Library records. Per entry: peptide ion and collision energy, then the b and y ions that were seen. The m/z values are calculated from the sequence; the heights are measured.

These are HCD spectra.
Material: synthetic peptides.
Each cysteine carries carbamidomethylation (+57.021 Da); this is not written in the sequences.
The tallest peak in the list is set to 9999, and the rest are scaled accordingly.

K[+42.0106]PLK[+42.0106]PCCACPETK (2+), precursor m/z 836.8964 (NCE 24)
147.113,100 y(1)
248.160,1000 y(2)
268.166,600 b(2)
381.250,2400 b(3)
474.256,1400 y(4)
551.355,6201 b(4)
561.722,200 y(9)(2+)
634.286,400 y(5)
646.775,400 y(10)(2+)
703.317,500 y(11)(2+)
751.844,3200 y(12)(2+)
1039.506,200 b(8)
1122.438,9999 y(9)
1199.537,1400 b(9)
1292.543,1500 y(10)
1405.627,700 y(11)
1425.632,500 b(11)
1502.680,200 y(12)

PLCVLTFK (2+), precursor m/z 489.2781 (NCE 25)
147.113,1800 y(1)
211.144,4899 b(2)
294.181,800 y(2)
371.175,1100 b(3)
384.210,300 y(6)(2+)
395.229,1300 y(3)
508.313,900 y(4)
607.381,2099 y(5)
684.375,400 b(6)
767.412,9999 y(6)
831.443,300 b(7)
880.496,3999 y(7)

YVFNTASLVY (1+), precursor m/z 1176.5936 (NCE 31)
263.139,9999 b(2)
410.207,2800 b(3)
524.250,2600 b(4)
625.298,3999 b(5)
696.335,2700 b(6)
783.367,2199 b(7)
896.451,1600 b(8)

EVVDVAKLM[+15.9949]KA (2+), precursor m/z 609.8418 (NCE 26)
218.150,2199 y(2)
229.118,7997 b(2)
328.187,1600 b(3)
365.185,1100 y(3)
388.739,700 y(7)(2+)
443.214,3200 b(4)
446.252,1700 y(8)(2+)
478.269,1700 y(4)
495.786,9999 y(9)(2+)
542.282,1300 b(5)
545.320,1800 y(10)(2+)
565.318,1100 b(10)(2+)
606.364,2700 y(5)
613.319,400 b(6)
677.401,6601 y(6)
741.414,200 b(7)
776.470,3300 y(7)
854.498,500 b(8)
891.497,8197 y(8)
990.565,7597 y(9)
1001.534,1300 b(9)

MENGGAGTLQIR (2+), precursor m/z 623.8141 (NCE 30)
175.119,1400 y(1)
261.090,4899 b(2)
288.203,1200 y(2)
375.133,1100 b(3)
416.262,1700 y(3)
432.155,400 b(4)
493.773,300 y(10)(2+)
529.346,1999 y(4)
558.294,200 y(11)(2+)
630.393,1700 y(5)
687.415,9599 y(6)
758.452,3501 y(7)
815.473,4499 y(8)
872.495,6699 y(9)
986.538,9999 y(10)
1115.580,1200 y(11)

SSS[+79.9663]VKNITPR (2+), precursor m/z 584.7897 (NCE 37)
175.071,500 b(2)
175.119,900 y(1)
272.172,1700 y(2)
342.070,200 b(3)
364.724,1700 y(6)(2+)
373.219,1999 y(3)
414.259,1100 y(7)(2+)
486.303,2700 y(4)
497.758,100 y(8)(2+)
600.346,9999 y(5)
728.441,4699 y(6)
827.510,5600 y(7)

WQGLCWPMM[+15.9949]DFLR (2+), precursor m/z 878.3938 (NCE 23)
175.119,600 y(1)
288.203,300 y(2)
315.145,3701 b(2)
372.167,1500 b(3)
435.271,500 y(3)
485.251,1700 b(4)
550.298,500 y(4)
556.257,200 y(8)(2+)
636.272,300 y(9)(2+)
645.281,1100 b(5)
697.334,300 y(5)
721.325,700 y(11)(2+)
785.354,1300 y(12)(2+)
828.374,400 y(6)
831.361,1899 b(6)
925.427,9999 y(7)
928.413,200 b(7)
1059.454,100 b(8)
1111.506,3899 y(8)
1206.489,200 b(9)
1271.537,4599 y(9)
1321.516,300 b(10)
1384.621,800 y(10)
1441.642,7499 y(11)
1569.701,200 y(12)
1581.669,300 b(12)

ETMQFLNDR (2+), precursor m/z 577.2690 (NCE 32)
175.119,2300 y(1)
231.098,1300 b(2)
259.140,100 y(4)(2+)
290.146,800 y(2)
396.704,200 y(6)(2+)
404.189,3798 y(3)
462.224,300 y(7)(2+)
490.197,200 b(4)
517.273,5698 y(4)
664.341,9999 y(5)
792.400,4799 y(6)
923.440,2900 y(7)
1024.488,200 y(8)

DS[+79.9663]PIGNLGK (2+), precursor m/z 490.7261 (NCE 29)
147.113,2099 y(1)
204.134,2199 y(2)
283.033,1100 b(2)
317.218,800 y(3)
349.713,2099 y(7)(2+)
431.261,600 y(4)
488.283,9999 y(5)
601.367,6401 y(6)
698.420,3100 y(7)